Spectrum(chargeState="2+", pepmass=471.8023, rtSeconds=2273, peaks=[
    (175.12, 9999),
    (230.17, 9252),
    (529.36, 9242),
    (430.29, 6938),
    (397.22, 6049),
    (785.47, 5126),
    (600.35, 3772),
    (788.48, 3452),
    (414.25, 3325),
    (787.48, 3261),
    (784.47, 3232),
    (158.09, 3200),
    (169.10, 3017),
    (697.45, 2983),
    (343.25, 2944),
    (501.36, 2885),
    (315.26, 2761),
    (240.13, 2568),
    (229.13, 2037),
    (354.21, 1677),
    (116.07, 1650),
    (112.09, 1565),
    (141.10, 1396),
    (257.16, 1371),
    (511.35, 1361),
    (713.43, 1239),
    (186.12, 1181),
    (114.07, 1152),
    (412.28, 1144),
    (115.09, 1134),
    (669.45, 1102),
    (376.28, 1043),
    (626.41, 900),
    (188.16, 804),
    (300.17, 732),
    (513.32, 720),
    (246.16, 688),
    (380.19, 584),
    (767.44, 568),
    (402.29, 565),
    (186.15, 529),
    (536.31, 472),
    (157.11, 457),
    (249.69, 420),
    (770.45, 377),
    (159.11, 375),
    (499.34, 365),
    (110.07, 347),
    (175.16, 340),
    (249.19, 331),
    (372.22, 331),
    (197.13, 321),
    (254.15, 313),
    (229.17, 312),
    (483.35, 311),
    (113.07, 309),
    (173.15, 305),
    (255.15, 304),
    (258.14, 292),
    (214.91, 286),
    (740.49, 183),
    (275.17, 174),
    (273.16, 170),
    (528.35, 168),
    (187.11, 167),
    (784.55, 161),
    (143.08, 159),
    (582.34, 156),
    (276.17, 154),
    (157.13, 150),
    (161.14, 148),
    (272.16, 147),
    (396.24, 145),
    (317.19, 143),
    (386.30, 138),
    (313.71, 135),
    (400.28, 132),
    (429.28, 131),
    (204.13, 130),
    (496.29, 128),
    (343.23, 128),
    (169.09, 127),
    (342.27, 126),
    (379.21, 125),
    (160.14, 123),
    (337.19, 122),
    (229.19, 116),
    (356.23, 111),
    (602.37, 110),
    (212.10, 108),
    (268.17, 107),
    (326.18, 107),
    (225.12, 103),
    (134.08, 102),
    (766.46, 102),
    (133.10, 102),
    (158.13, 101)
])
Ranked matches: {"(tmt)-ISVPAAR": 0.99}
Mods: a TMT 6/10/11-plex tag on the N-terminus
Error: +4.2 ppm
Intensity explained: 71%
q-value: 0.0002
Protein: Synaptopodin 2-like protein (Synpo2l, Q8BWB1)
Precursor neutral mass: 941.590 Da
Residues the ladder does not order: none
Explained peaks: y1+ 175.12 | cleaved tag 230.17 | b3+ 529.36 | b2+ 430.29 | y4-NH3+ 397.22 | y6+ 600.35 | y4+ 414.25 | y1-NH3+ 158.09 | int PA 169.10 | b5+ 697.45 | b1+ 343.25 | a3+ 501.36 | a1+ 315.26 | int PAA 240.13 | y2-NH3+ 229.13 | imm. R-NH3 112.09 | int PA-CO 141.10 | y5++ 257.16 | b3-H2O+ 511.35 | b2-H2O+ 412.28 | int AA-CO 115.09 | a5+ 669.45 | b4+ 626.41 | y3-NH3+ 300.17 | y5+ 513.32 | y2+ 246.16 | a2+ 402.29 | y1-H2O+ 157.11 | int SV-CO 159.11 | int VP 197.13 | int SV 187.11 | int AA 143.08 | y6-H2O+ 582.34 | y4-H2O+ 396.24 | y3+ 317.19 | y5-NH3+ 496.29 | int VPA 268.17

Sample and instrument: Sample from Mus musculus. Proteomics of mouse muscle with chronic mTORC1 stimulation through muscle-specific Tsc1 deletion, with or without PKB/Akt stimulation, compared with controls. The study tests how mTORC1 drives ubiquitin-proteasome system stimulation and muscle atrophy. Conditions of this sample: material: skeletal muscle. Proteolysis: trypsin. MS/MS acquired on Q Exactive HF.